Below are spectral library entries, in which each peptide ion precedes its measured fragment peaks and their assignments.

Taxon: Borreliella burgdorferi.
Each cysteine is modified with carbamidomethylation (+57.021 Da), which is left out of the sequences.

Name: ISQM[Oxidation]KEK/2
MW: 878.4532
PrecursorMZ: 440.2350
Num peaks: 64
84.045 64 imm. E-H2O
84.081 357 imm. K-NH3
86.097 295 imm. L/I
87.055 65
101.071 109 imm. Q
102.055 66 imm. E
104.053 152 imm. M
110.071 111
111.092 51
128.107 392
129.102 538 y1-H2O
130.087 174 y1-NH3
138.091 65
141.102 286
145.097 627
147.113 207 y1
153.103 441
155.082 58
155.118 106
169.097 161
173.092 268
173.129 524 a2
175.119 75
178.211 68
183.113 329 b2-H2O
200.140 88
201.106 620
201.124 233 b2
229.101 341
232.141 133
254.150 78
278.153 113
288.138 75
327.167 62
330.149 89
344.164 131
413.693 184
432.224 161
445.176 103
458.207 59 b4-H2O
460.205 66
476.218 231 b4
500.741 51
515.740 340
524.745 999
543.242 69
560.264 174
573.271 56
586.302 58 b5-H2O
591.246 77
598.284 54
604.313 271 b5
649.332 77
670.289 51
674.283 133
688.297 114
692.294 101
705.327 73
719.340 181
724.364 80
771.334 74
802.376 156
820.388 779
823.337 56
Posterior probability: 0.99

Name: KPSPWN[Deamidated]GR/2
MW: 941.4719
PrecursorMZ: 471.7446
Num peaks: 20
70.066 371 imm. P
76.510 87
80.576 86
84.081 999 imm. K-NH3
100.009 75
124.184 81
129.102 497
144.977 79
154.673 87
185.505 84
187.144 117
219.140 304
226.154 106 b2
232.141 596 y2
270.143 144
293.499 85
308.385 80
347.165 143 y3
630.301 120 y5
814.382 127 y7
Posterior probability: 0.99